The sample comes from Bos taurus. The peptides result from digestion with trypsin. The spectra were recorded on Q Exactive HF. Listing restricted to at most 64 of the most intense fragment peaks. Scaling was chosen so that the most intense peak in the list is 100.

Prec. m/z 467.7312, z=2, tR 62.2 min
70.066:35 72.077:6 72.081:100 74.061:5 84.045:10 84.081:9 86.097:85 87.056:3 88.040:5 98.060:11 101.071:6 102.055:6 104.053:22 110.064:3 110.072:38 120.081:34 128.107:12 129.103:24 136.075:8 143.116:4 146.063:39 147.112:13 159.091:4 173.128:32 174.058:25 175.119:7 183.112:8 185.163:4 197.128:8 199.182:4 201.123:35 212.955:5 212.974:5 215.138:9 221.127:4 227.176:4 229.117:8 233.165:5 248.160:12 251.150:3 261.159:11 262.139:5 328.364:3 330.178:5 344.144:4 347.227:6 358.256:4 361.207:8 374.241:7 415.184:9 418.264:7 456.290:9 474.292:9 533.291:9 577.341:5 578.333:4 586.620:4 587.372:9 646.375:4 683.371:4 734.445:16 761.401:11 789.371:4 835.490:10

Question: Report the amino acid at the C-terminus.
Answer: Lysine (K).

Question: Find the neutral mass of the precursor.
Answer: The calculation (m/z − 1.00728) × 2 returns 933.448 Da.

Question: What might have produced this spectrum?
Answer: [Acetyl]-MDLDAVTK (very strong)

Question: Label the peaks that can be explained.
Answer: [(147.11, "y1"), (248.16, "y2"), (347.23, "y3"), (418.26, "y4"), (533.29, "y5"), (646.38, "y6"), (761.40, "y7"), (174.06, "b1"), (129.10, "y1-H2O"), (201.12, "y4-NH3^2+"), (146.06, "a1"), (229.12, "DL internal"), (344.14, "DLD internal"), (415.18, "DLDA internal"), (72.08, "V immonium"), (74.06, "T immonium"), (84.08, "K-NH3 immonium"), (86.10, "L/I immonium"), (88.04, "D immonium"), (104.05, "M immonium")]
Probable co-eluting peptide: VTFLLVDK, 2+, precursor 467.78. Ions: y2 262.14, y3 361.21, y4 474.29, y5 587.37, y6 734.45, y7 835.49